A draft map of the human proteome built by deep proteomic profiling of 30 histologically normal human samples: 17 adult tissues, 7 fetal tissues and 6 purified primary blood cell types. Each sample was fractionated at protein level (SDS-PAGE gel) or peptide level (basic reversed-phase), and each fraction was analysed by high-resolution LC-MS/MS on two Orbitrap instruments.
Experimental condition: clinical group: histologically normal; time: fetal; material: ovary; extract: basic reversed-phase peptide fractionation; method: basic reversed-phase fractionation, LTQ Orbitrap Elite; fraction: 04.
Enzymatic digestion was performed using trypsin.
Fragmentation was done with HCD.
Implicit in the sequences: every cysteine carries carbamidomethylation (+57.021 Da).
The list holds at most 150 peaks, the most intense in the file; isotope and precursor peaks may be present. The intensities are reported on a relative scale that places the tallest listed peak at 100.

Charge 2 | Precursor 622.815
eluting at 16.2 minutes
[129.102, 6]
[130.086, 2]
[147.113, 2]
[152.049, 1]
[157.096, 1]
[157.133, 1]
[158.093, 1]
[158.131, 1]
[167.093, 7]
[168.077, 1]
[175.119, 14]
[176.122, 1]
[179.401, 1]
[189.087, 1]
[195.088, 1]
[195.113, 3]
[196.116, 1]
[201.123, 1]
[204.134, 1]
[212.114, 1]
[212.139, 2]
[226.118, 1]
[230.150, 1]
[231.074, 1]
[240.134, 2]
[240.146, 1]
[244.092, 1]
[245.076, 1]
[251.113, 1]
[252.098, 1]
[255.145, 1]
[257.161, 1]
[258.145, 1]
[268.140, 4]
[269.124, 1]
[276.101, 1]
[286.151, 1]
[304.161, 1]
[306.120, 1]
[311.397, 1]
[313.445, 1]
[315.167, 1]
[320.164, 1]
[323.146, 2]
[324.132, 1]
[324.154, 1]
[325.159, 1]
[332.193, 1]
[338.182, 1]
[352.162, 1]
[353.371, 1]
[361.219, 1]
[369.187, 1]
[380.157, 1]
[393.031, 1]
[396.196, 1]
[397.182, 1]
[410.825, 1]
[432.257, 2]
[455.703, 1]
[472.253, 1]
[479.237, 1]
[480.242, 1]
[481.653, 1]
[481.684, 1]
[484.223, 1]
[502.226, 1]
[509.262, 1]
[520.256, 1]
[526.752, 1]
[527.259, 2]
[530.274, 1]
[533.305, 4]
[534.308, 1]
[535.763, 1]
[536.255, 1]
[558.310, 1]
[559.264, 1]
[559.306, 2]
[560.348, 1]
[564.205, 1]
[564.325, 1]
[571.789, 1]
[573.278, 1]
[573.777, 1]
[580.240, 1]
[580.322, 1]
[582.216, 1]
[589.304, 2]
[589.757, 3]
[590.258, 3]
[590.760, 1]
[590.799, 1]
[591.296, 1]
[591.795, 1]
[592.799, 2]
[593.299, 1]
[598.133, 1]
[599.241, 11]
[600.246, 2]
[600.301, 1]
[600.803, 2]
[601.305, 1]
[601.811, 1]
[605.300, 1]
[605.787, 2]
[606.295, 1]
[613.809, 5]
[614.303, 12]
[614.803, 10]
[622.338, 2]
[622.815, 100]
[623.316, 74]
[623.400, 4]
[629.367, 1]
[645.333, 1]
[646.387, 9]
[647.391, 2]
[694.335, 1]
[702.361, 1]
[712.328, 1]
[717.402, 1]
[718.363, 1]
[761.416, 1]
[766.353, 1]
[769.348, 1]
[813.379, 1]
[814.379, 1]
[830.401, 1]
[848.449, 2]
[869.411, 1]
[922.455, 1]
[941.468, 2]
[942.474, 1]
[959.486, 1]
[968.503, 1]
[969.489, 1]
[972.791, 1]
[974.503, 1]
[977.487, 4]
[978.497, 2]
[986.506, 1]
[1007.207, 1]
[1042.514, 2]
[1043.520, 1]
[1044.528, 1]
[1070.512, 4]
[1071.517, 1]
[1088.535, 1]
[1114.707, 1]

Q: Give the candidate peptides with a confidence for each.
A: (-17.03)-QRESDITKER (secure)

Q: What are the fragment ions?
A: {"158.093": "y1-NH3", "175.119": "y1", "176.122": "y1 M+1", "212.139": "internal TK-H2O", "230.150": "internal TK", "240.134": "internal KE-H2O", "240.146": "a2", "251.113": "b2-NH3", "258.145": "internal KE", "268.140": "b2", "286.151": "y2-H2O", "304.161": "y2", "369.187": "a3", "380.157": "b3-NH3", "397.182": "b3", "432.257": "y3", "526.752": "b9-H2O++", "533.305": "y4", "534.308": "y4 M+1", "535.763": "b9++", "582.216": "b5-NH3", "599.241": "b5", "600.246": "b5 M+1", "613.809": "p-H2O++", "614.303": "p-NH3++", "614.803": "p-NH3++ M+1", "622.815": "p++", "623.316": "p++ M+1", "629.367": "y5-NH3", "646.387": "y5", "647.391": "y5 M+1", "712.328": "b6", "761.416": "y6", "813.379": "b7", "814.379": "b7 M+1", "848.449": "y7", "941.468": "b8", "942.474": "b8 M+1", "959.486": "y8-H2O", "977.487": "y8", "978.497": "y8 M+1", "1042.514": "a9", "1043.520": "a9 M+1", "1044.528": "a9 M+2", "1070.512": "b9", "1071.517": "b9 M+1"}

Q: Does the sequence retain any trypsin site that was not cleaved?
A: The count is 2, after R2 and K8.